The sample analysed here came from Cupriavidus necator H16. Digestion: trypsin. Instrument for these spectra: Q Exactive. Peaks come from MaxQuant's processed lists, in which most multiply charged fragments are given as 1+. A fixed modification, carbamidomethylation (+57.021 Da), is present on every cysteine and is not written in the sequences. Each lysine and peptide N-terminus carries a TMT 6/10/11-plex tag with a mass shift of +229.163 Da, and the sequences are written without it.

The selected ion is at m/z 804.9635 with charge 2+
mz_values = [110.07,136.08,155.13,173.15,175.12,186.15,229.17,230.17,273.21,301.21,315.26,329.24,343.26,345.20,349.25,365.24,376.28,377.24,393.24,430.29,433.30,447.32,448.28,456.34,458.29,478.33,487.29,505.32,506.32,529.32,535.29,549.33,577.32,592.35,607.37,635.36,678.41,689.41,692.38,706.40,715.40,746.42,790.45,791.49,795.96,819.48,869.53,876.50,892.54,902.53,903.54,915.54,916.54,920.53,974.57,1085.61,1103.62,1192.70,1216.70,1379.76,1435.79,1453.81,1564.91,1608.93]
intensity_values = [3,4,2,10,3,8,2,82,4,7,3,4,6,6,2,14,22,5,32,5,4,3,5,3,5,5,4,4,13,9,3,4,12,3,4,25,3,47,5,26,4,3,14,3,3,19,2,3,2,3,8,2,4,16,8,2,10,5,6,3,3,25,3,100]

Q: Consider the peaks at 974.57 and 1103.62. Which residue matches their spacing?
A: They sit 129.05 apart, and that matches glutamate (E) (residue mass 129.04).

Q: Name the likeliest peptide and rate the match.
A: YIEALTPSEK 0.99

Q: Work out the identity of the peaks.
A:
| m/z | ion |
|---|---|
| 136.08 | imm Y |
| 230.17 | whole tag |
| 365.24 | a1 |
| 376.28 | y1 |
| 393.24 | b1 |
| 478.33 | a2 |
| 505.32 | y2 |
| 506.32 | b2 |
| 592.35 | y3 |
| 607.37 | a3 |
| 635.36 | b3 |
| 678.41 | a4 |
| 689.41 | y4 |
| 706.40 | b4 |
| 790.45 | y5 |
| 791.49 | a5 |
| 795.96 | prec-18^2 |
| 819.48 | b5 |
| 892.54 | a6 |
| 902.53 | b6-18 |
| 903.54 | y6 |
| 920.53 | b6 |
| 974.57 | y7 |
| 1085.61 | y8-18 |
| 1103.62 | y8 |
| 1216.70 | y9 |
| 1608.93 | prec |

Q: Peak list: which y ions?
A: y1, y2, y3, y4, y5, y6, y7, y8 and y9.

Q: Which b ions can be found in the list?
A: b1, b2, b3, b4, b5 and b6.

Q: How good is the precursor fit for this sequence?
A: That is an error of -3.2 ppm, since the calculated m/z is 804.9661.

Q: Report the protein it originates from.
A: Glutathione S-transferase (sspA, Q0K6A8), residues 190 to 199.